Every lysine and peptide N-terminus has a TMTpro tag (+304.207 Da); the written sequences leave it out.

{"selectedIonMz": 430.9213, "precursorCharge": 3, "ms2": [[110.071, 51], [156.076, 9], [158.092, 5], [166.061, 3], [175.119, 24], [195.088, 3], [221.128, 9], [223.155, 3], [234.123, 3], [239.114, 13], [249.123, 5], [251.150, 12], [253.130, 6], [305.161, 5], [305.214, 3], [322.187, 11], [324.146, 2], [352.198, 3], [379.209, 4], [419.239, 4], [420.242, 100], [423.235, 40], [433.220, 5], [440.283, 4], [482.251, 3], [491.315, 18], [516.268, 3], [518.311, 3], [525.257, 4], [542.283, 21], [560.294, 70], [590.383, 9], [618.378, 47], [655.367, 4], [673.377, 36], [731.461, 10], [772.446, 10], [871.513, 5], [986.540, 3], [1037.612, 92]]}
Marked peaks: y1 +R at 175.119 | y2 +F at 322.187 | y3 +T at 423.235 | y4 +H at 560.294 | y5 +L at 673.377 | y6 +V at 772.446 | y7 +V at 871.513 | b1 +D at 420.242 | b3 +VV at 618.378 | b4 +L at 731.461 | y1-17 at 158.092 | y2-17 at 305.161 | y4-18 at 542.283 | y5-18 at 655.367 | a2 at 491.315 | a3 at 590.383 | int TF-28 at 221.128 | int LH-28 at 223.155 | int HT at 239.114 | int TF at 249.123 | int LH at 251.150 | int LHT at 352.198 | imm. H at 110.071 | tag ion at 305.214
Proposed peptides: {"DVVLHTFR": "confident"}
Matched intensity: 77%
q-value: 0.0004
Protein: Haloacid dehalogenase-like hydrolase domain-containing protein 3 (Hdhd3, Q9CYW4)
Position in protein: 77-84
Stretches of unproven order: none

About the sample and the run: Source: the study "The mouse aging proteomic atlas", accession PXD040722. Sample origin: Mus musculus. Sample conditions: strain: C57BL/6J; genotype: wild type; mixed in run: ages 6, 15, 24 and 30 months. Proteins were subjected to digestion with trypsin. Instrument for these spectra: Orbitrap Fusion Lumos.